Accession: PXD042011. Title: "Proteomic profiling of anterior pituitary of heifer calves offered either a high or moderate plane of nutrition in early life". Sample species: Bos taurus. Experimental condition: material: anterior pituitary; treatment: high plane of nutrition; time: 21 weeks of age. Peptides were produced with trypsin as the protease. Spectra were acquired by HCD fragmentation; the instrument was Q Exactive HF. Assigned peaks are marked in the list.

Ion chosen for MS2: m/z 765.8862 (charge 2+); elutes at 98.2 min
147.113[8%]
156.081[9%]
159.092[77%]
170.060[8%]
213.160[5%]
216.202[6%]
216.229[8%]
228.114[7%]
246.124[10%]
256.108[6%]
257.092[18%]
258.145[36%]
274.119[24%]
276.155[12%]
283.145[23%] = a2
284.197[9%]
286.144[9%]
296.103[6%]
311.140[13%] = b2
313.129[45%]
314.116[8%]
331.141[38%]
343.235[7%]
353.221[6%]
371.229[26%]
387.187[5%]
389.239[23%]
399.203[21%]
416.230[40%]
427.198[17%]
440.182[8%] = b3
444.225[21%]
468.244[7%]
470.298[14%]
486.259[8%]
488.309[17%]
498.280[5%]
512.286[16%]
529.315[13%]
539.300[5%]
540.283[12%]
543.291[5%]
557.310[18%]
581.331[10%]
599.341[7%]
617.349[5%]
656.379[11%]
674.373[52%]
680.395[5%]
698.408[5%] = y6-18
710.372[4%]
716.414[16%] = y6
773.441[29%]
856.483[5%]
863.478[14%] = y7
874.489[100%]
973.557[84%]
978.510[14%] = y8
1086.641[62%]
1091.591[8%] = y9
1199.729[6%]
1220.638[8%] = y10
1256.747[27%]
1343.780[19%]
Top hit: YFEIDFPMIVTR - fairly high, 90%
Molecular formula: C73H107N15O19S
Error: -0.6 ppm
Share of listed intensity explained: 9%
Backbone bonds with an ion: 5 of 11
Protein: Leucine carboxyl methyltransferase 1 (LCMT1, Q3T0H0)
Position in protein: 116-127
Species: Bos taurus